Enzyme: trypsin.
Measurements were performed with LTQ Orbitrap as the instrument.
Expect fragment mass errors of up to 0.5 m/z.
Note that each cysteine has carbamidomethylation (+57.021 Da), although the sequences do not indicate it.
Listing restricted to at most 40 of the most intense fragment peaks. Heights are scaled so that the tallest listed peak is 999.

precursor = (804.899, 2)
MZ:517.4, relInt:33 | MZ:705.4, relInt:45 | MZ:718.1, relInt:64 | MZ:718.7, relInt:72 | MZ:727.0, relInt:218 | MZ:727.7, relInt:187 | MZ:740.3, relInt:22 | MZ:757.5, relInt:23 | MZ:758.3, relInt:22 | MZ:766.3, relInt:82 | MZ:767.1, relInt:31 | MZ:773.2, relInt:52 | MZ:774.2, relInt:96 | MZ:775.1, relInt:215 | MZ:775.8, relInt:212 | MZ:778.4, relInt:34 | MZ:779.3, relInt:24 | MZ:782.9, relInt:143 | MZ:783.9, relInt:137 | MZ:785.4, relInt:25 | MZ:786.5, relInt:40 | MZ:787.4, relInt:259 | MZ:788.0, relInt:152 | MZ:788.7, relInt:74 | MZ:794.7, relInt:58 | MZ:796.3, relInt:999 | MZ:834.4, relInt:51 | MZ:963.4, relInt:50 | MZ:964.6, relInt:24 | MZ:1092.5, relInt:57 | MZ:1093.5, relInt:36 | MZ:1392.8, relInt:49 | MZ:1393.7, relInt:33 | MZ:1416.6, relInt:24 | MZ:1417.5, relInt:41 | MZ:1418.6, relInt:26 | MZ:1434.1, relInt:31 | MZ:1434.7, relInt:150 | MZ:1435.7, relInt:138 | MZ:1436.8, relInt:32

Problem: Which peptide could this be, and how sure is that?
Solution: RLYGTNEEEWRR
Confidence in the match: 0.99

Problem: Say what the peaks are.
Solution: 517.4: y_3, 705.4: b_6, 727.0: y_11²⁺, 757.5: y_5-H2O, 796.3: parent-H2O²⁺, 834.4: b_7, 963.4: b_8, 964.6: b_8 iso1, 1092.5: b_9, 1093.5: b_9 iso1, 1416.6: b_11-H2O, 1417.5: b_11-NH3, 1418.6: b_11-NH3 iso1, 1434.7: b_11, 1435.7: b_11 iso1

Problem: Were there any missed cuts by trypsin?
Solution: 2 altogether: after R1 and R11.